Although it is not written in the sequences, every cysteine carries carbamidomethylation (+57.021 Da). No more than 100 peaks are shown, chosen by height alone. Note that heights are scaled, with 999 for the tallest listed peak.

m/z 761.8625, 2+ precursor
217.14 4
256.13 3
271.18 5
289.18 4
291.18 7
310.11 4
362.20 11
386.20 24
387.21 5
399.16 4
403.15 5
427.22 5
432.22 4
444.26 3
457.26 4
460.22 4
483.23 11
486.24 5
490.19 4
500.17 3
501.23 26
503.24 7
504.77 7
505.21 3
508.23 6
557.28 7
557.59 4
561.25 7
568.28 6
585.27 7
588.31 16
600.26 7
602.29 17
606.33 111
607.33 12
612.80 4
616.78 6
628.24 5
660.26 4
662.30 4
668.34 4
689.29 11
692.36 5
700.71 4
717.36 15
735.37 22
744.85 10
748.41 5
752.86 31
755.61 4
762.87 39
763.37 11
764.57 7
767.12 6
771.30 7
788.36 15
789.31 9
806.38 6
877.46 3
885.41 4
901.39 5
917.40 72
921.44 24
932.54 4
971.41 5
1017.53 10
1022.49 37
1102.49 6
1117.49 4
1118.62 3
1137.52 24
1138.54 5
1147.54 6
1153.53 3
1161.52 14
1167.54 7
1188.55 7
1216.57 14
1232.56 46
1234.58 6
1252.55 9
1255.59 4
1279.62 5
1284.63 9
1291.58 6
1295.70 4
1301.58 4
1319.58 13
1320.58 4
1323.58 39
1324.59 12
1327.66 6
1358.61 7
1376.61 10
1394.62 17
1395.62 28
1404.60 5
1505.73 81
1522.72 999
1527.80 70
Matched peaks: 271.18 b3 | 362.20 y4 | 386.20 b4 | 387.21 b4 M+1 | 460.22 int PFASG | 501.23 b5 | 503.24 y9-NH3++ | 588.31 y6-H2O | 602.29 b6 | 606.33 y6 | 607.33 y6 M+1 | 616.78 b11++ | 662.30 y12++ | 689.29 y13-NH3++ | 717.36 y7-H2O | 735.37 y7 | 752.86 p-H2O++ | 788.36 b7 | 917.40 b8 | 921.44 y8 | 1022.49 y9 | 1137.52 y10 | 1161.52 b10 | 1232.56 b11 | 1252.55 y11 | 1301.58 b12-H2O | 1319.58 b12 | 1320.58 b12 M+1 | 1323.58 y12 | 1324.59 y12 M+1 | 1358.61 b13-H2O | 1376.61 b13 | 1394.62 y13 | 1395.62 y13 M+1 | 1522.72 p
Likeliest peptide: KAADDTWEPFASGK
Match confidence: 99%
Modified residues: none | Calculated mass: 1521.7100 Da | Explained intensity: 76% | Order taken from the database: P9-F10

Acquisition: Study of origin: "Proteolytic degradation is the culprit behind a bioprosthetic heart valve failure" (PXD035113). Species of origin: Homo sapiens. enzyme=trypsin. The experiment used maXis as its mass spectrometer.